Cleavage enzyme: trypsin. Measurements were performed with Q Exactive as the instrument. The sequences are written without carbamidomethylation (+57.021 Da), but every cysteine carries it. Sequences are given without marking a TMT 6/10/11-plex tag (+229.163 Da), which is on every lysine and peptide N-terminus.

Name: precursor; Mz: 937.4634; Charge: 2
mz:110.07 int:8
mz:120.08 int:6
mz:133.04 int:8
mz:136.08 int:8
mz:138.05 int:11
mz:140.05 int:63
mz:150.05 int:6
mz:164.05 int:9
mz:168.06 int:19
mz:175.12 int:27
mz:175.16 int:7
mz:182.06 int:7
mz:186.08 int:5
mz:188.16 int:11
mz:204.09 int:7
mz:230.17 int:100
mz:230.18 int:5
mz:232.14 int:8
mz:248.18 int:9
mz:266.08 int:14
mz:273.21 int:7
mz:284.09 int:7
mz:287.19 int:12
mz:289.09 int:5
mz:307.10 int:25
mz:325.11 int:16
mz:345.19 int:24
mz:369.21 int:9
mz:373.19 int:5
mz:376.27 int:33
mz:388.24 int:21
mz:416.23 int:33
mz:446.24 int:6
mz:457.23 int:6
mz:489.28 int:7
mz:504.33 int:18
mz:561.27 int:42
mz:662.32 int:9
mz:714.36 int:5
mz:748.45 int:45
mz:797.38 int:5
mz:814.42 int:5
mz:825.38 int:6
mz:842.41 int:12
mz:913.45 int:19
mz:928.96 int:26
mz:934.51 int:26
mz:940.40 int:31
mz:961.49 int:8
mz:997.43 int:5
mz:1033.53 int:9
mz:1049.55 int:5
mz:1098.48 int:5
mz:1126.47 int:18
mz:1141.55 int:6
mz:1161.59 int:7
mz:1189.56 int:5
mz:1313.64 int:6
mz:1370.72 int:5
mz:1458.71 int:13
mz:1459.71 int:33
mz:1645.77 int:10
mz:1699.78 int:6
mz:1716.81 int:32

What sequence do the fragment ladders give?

For precursor m/z 937.4634 and charge 2+: neutral mass 1872.912 Da.

Reading from the C-terminal end, the y series starts at water plus a proton (19.018):
y1 376.27: +357.25 = K(+229.16)
y2 504.33: +128.06 = Q
y4 748.45: +244.12 = tentatively F + P, or L/I + M, order unknown
y? 934.51: +186.06 = tentatively W, or A + D, or E + G, order unknown
y? 1049.55: +115.04 = D
y? 1313.64: +264.09 = an open gap
Beyond the last y ion, up to the whole peptide (MH+): 560.28 = an open gap

From a start of one proton (1.007), the b ions read from the N-terminal end:
b1 345.19: +344.18 = D with the terminal +229.16
b2 446.24: +101.05 = T
b3 561.27: +115.03 = D
b4 662.32: +101.05 = T
b5 825.38: +163.06 = Y
b6 940.40: +115.02 = D
b7 997.43: +57.03 = G
b8 1126.47: +129.04 = E

Partial sequence: DTDTYDGE<gap 244.12>QK.

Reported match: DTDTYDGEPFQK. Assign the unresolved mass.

PF weighs 244.121, for the gap of 244.12.
Peptide mass: 1872.915 Da (calculated).

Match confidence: 99%
Annotated peaks: 376.27 y1, 504.33 y2, 748.45 y4, 934.51 y6, 1049.55 y7, 1313.64 y9, 345.19 b1, 446.24 b2, 561.27 b3, 662.32 b4, 825.38 b5, 940.40 b6, 997.43 b7, 1126.47 b8, 797.38 a5, 1098.48 a8, 373.19 int PFQ, 120.08 Imm-F, 136.08 Imm-Y, 230.17 whole tag